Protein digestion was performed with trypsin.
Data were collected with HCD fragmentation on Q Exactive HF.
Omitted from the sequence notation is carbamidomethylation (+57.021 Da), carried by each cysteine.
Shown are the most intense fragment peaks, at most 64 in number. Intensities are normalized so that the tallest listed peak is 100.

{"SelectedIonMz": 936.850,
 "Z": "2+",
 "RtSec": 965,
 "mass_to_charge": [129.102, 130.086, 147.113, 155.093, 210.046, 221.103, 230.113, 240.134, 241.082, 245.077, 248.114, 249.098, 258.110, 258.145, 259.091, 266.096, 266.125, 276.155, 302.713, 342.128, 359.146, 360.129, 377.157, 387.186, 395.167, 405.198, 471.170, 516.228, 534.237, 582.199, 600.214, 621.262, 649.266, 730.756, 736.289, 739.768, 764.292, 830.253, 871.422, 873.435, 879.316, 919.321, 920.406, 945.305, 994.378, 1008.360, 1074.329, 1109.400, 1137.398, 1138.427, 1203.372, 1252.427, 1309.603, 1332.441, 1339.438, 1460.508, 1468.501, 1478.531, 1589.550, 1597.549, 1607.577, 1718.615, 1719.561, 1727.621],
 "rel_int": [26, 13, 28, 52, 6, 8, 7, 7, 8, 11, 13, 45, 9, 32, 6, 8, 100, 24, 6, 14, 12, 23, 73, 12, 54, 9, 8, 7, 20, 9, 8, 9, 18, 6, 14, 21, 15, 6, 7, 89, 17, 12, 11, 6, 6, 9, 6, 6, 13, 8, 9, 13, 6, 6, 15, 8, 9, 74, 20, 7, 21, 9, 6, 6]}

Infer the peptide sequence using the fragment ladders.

The neutral mass calculated from the precursor m/z 936.850 and charge 2+ is 1871.685 Da.

y series | from C-terminus | start H2O + H+ (19.018):
y1 147.113: +128.095 = K
y2 276.155: +129.042 = E
y3 405.198: +129.043 = E
y4 534.237: +129.039 = E
y5 649.266: +115.029 = D
y6 764.292: +115.026 = D
y7 879.316: +115.024 = D
y8 1008.360: +129.044 = E
y9 1137.398: +129.038 = E
y10 1252.427: +115.029 = D
y12 1478.531: +226.104 = a mass that would fit E + P
y13 1607.577: +129.046 = E
Last y ion to MH+: 265.12 = a mass that would fit H + Q

b-ion ladder, read starting at the N-terminus, from a single proton (1.007):
b2 266.125: +265.118 = a mass that would fit H + Q
b3 395.167: +129.042 = E
b5 621.262: +226.095 = a mass that would fit E + P
b6 736.289: +115.027 = D
b8 994.378: +258.089 = a mass that would fit E + E
b9 1109.400: +115.022 = D
b11 1339.438: +230.038 = a mass that would fit D + D

These steps get as far as {265.118}E{226.095}DEEDDDEEEK, leaving the gaps open.

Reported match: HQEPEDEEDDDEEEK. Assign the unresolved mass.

- HQ: calculated 265.117, observed 265.118
- PE: calculated 226.095, observed 226.095
Total: 1871.682 Da calculated, 1871.685 Da from the precursor.

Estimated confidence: 99%
Explained peaks:
  266.125 b2
  1478.531 y12
  377.157 b3-18
  395.167 b3
  249.098 b2-17
  258.145 y2-18
  147.113 y1
  129.102 y1-18
  276.155 y2
  1607.577 y13
  739.768 y12^2
  534.237 y4
  1589.550 y13-18
  649.266 y5
  879.316 y7
  764.292 y6
  1339.438 b11
  736.289 b6
  342.128 int. PED
  1252.427 y10
  130.086 y1-17
  248.114 b2-18
  1137.398 y9
  387.186 y3-18
  245.077 int. ED
  405.198 y3
  621.262 b5
  1718.615 y14-17
  258.110 int. QE
  1008.360 y8
  1468.501 b12
  1460.508 y12-18
  471.170 int. EPED
  241.082 int. EE-18
  600.214 int. PEDEE
  516.228 y4-18
  1597.549 b13
  230.113 int. QE-28
  259.091 int. EE
  994.378 b8
  1109.400 b9
  730.756 y12-18^2